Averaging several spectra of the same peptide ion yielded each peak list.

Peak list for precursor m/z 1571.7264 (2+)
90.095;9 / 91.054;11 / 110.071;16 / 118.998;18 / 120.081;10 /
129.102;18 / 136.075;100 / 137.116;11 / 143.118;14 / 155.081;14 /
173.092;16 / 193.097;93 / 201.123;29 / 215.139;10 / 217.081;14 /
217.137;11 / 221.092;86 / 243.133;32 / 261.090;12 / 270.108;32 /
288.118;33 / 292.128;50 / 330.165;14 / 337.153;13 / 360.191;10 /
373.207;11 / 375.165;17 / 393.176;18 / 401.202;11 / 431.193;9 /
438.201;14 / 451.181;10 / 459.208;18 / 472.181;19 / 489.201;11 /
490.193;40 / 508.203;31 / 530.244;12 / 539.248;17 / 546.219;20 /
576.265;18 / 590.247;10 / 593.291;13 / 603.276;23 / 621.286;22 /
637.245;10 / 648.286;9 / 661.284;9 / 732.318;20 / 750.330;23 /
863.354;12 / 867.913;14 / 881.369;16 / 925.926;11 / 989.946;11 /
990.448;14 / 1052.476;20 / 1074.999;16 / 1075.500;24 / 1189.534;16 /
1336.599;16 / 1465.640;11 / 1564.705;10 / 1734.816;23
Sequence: GYATDIEMIGIEDGIVEFHRNNETTSCK
Reliability: very strong, 99%
Mods: none
Source protein: Metal-binding protein ZinT (zinT, P76344)
Position in protein: 100-127
Order not fixed by the main ion series: G1-Y2, G10-I11, E12-D13, V16-E17, R20-E23, S26-K28
Peak annotations:
imm. H: 110.071
imm. F: 120.081
y1-18: 129.102
imm. Y: 136.075
internal AT-18: 155.081
internal AT: 173.092
a2: 193.097
internal IE-28: 215.139
internal TD: 217.081
b2: 221.092
internal IE: 243.133
internal EM: 261.090
internal ATD-18: 270.108
internal ATD: 288.118
b3: 292.128
internal TDI: 330.165
y3: 337.153
b4-18: 375.165
b4: 393.176
internal ATDI: 401.202
internal EMIG: 431.193
y4: 438.201
internal YATD: 451.181
internal TDIE: 459.208
internal DIEM: 489.201
b5-18: 490.193
b5: 508.203
y5: 539.248
a6: 593.291
b6-18: 603.276
b6: 621.286
b7-18: 732.318
b7: 750.330
b8-18: 863.354
y15(2+): 867.913
b8: 881.369
y17(2+): 989.946
y17(2+) isotope: 990.448
y9: 1052.476
y19(2+): 1074.999
y19(2+) isotope: 1075.500
y10: 1189.534
y11: 1336.599
b14: 1465.640
y13: 1564.705
y15: 1734.816

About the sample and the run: Organism: Escherichia coli. Fragmentation was done with HCD.